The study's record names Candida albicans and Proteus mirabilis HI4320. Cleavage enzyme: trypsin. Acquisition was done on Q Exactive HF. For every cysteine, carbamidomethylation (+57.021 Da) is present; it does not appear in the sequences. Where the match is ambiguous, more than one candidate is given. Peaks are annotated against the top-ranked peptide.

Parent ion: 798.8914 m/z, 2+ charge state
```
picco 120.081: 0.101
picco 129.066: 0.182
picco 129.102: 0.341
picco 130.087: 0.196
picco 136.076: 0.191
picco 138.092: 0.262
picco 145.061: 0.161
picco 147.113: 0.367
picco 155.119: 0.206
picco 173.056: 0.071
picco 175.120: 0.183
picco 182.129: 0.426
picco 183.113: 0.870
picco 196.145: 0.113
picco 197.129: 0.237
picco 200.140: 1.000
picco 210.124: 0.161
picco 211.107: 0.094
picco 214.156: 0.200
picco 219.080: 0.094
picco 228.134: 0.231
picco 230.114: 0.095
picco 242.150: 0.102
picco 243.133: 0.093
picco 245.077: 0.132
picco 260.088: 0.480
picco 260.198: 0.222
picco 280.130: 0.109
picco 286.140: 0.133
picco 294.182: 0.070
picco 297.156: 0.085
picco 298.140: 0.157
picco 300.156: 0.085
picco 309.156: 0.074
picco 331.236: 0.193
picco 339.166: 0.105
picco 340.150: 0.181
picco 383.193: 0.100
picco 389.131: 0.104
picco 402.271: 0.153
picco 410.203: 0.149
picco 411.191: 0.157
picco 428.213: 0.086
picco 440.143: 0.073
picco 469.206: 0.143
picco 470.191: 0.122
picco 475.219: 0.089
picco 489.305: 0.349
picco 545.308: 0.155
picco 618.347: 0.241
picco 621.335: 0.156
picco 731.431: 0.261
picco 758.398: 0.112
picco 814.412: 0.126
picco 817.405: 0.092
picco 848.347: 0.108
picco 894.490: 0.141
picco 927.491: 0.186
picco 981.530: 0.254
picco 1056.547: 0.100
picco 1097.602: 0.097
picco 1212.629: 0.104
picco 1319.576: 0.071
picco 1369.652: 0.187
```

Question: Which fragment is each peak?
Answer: y1+ +K (147.113); y2+ +L (260.198); y3+ +A (331.236); y4+ +A (402.271); y5+ +S (489.305); y6+ +E (618.347); y7+ +L (731.431); y8+ +Y (894.490); y9+ +S (981.530); y13+ (1369.652); b2+ +QV (228.134); y1-H2O+ (129.102); y1-NH3+ (130.087); b2-H2O+ (210.124); b2-NH3+ (211.107); b3-H2O+ (297.156); b3-NH3+ (298.140); b5-H2O+ (469.206); b5-NH3+ (470.191); b8-H2O+ (848.347); b13-H2O+ (1319.576); a2+ (200.140); internal-SG (145.061); internal-GD (173.056); internal-SAA (230.114); internal-LE (243.133); internal-DE (245.077); internal-SGD (260.088); internal-SGDE (389.131); immonium Y (136.076)

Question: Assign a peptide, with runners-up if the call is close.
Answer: QVSGDESYLESAALK (99%)

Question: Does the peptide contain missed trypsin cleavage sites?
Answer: Count: 0.